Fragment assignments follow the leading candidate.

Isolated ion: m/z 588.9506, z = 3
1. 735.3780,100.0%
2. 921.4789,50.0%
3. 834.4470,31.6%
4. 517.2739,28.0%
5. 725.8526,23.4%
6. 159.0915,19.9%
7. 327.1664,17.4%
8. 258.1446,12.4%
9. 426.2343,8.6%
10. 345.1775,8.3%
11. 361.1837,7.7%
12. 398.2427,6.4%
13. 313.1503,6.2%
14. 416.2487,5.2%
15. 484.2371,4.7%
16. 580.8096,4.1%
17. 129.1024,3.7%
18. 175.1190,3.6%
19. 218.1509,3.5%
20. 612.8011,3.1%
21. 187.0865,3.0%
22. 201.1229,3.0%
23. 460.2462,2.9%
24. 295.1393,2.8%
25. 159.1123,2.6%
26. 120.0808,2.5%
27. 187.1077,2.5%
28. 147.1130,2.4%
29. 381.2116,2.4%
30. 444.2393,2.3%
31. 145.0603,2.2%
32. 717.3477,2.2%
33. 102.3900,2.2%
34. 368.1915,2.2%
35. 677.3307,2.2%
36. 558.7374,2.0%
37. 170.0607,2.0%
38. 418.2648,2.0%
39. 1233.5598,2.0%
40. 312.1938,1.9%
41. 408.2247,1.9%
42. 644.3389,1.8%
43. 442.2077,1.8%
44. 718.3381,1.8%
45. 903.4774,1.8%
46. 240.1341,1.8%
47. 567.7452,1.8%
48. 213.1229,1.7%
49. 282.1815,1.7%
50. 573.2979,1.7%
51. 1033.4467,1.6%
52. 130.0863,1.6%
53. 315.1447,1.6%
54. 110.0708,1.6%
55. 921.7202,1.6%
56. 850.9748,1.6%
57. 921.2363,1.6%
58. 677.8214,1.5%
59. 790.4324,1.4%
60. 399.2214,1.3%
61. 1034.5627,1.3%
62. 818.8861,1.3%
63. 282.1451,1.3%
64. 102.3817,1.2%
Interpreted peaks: 147.1130 = y1 +K | 218.1509 = y2 +A | 159.1123 = y3(2+) +V | 418.2648 = y4 +T | 612.8011 = y10(2+) | 677.3307 = y11(2+) +E | 725.8526 = y12(2+) +P | 484.2371 = y12(3+) | 818.8861 = y13(2+) +W | 315.1447 = b3 +AGW | 129.1024 = y1-H2O | 130.0863 = y1-NH3 | 201.1229 = y2-NH3 | 258.1446 = y5-H2O(2+) | 717.3477 = y12-NH3(2+) | 120.0808 = imm F | 159.0915 = imm W
Leading candidate: AGWPEFREMQDTVAK 99%
Calculated mass: 1763.8301 Da
Explained intensity: 21%
From protein: Sialate O-acetylesterase domain-containing protein (Amuc_0454, B2UNI0)
Residues: 344-358
Organism: Akkermansia muciniphila
Precursor neutral mass: 1763.830 Da

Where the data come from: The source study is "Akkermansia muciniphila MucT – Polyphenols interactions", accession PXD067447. Organism(s): Akkermansia muciniphila ATCC BAA-835. Protease used: trypsin. Spectra were recorded on Orbitrap Exploris 480 using HCD fragmentation.